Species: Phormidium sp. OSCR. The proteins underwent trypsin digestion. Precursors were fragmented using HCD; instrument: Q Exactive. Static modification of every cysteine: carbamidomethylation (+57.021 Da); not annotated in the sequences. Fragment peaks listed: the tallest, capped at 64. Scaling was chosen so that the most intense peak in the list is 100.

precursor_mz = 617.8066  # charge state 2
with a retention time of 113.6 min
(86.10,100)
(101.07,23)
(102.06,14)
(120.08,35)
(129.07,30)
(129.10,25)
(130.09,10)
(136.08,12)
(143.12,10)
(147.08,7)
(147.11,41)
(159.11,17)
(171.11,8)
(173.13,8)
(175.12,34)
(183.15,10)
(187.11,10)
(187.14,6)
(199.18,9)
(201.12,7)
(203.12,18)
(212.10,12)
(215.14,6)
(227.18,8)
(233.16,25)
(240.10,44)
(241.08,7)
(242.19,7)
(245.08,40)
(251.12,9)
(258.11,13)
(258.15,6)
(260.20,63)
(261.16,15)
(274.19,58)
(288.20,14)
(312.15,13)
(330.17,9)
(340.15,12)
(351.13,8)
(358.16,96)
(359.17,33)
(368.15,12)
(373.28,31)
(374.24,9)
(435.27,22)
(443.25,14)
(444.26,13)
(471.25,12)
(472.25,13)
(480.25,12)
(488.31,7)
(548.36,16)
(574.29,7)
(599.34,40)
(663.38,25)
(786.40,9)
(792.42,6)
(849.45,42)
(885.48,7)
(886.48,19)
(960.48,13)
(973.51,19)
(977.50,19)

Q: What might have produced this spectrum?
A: EQQGEDLFLR (very high, 99%)

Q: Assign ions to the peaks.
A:
- 175.12: y1
- 288.20: y2
- 435.27: y3
- 548.36: y4
- 663.38: y5
- 792.42: y6
- 849.45: y7
- 977.50: y8
- 258.11: b2
- 960.48: y8-17
- 480.25: y8-18^2
- 240.10: b2-18
- 241.08: b2-17
- 368.15: b3-18
- 102.06: a1
- 340.15: internal EDL-18
- 358.16: internal EDL
- 86.10: Imm-L/I
- 101.07: Imm-Q
- 120.08: Imm-F

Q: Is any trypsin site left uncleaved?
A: Missed sites: 0.